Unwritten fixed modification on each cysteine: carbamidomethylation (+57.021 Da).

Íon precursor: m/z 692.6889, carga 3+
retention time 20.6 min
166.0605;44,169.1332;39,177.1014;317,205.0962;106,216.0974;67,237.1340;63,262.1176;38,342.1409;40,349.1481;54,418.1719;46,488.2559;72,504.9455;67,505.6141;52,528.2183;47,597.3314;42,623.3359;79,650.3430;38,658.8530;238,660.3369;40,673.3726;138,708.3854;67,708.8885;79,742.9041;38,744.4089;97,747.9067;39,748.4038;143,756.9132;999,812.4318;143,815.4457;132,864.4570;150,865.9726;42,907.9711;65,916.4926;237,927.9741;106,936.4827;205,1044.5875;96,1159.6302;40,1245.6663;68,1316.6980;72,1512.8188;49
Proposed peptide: GFGSSQPVASNKTAAGKAQNR (prob. 99%)
Modifications: none
Chemical formula: C86H142N30O30
Calculated monoisotopic mass: 2075.0508 Da
Precursor mass error: -2.9 ppm
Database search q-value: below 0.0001
From protein: OmpA/MotB domain protein (Fjoh_0697, A5FM39)
Location: 452-472
Species: Flavobacterium johnsoniae
Identified fragments: y4 at 488.2559, y6 at 673.3726, y7 at 744.4089, y8 at 815.4457, y9 at 916.4926, y10 at 1044.5875, y12 at 1245.6663, y12 2+ at 623.3359, y13 at 1316.6980, y13 2+ at 658.8530, y14 2+ at 708.3854, y15 at 1512.8188, y15 2+ at 756.9132, y17 2+ at 864.4570, y18 2+ at 907.9711, y19 2+ at 936.4827, b2 at 205.0962, b3 at 262.1176, b4 at 349.1481, y13-NH3 2+ at 650.3430, y15-H2O 2+ at 747.9067, y15-NH3 2+ at 748.4038, y16-NH3 2+ at 812.4318, y19-NH3 2+ at 927.9741, b5-H2O at 418.1719, a2 at 177.1014, int SQ at 216.0974, int PVASNK at 597.3314, y14 2+ 13C at 708.8885

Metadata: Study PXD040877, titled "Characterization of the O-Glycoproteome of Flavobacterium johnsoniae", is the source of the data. Sampled organism(s): Flavobacterium johnsoniae UW101. Protease used: trypsin. MS instrument: Orbitrap Fusion Lumos.